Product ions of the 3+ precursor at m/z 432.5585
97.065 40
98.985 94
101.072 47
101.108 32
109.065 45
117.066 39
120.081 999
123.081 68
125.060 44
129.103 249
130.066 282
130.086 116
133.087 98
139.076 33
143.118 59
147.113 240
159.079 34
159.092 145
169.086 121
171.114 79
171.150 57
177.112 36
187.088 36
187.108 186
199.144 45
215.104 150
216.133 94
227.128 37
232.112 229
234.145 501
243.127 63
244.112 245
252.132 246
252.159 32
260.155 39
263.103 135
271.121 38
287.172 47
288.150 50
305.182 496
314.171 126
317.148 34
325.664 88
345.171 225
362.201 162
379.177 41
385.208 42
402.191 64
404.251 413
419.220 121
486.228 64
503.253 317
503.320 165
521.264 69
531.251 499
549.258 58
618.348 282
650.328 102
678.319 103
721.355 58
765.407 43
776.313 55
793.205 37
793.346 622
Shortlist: {"RMGWFDVVASK": "confident"}
Modified residues: none
Molecular formula: C59H90N16O15S
Calculated monoisotopic mass: 1294.6492 Da
Intensity explained: 71%
Backbone bonds with an ion: 9 of 10
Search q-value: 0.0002
Source protein: Adenylosuccinate synthetase (purA, B0MBL3)
Position in protein: 307-317
Species: Anaerostipes caccae
Neutral mass: 1294.654 Da
Assigned peaks: 101.108 = K immonium, 120.081 = F immonium, 129.103 = y1-H2O, 130.086 = y1-NH3, 143.118 = VA-CO internal, 147.113 = y1, 159.092 = W immonium, 171.114 = VA internal, 171.150 = VV-CO internal, 187.108 = DV-CO internal, 199.144 = VV internal, 215.104 = DV internal, 216.133 = y2-H2O, 234.145 = y2, 260.155 = a2, 263.103 = FD internal, 271.121 = b2-NH3, 287.172 = y3-H2O, 288.150 = b2, 305.182 = y3, 314.171 = DVV internal, 345.171 = b3, 385.208 = DVVA internal, 404.251 = y4, 503.253 = a4, 503.320 = y5, 531.251 = b4, 618.348 = y6, 650.328 = a5, 678.319 = b5, 776.313 = b6-NH3, 793.346 = b6

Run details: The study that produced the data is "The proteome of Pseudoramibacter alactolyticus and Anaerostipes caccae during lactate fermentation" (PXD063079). The study covers Anaerostipes caccae and Pseudoramibacter alactolyticus. Sample conditions: material: cells; time: mid-exponential phase. The digest was prepared with trypsin. Acquisition details: instrument Q Exactive, fragmentation HCD.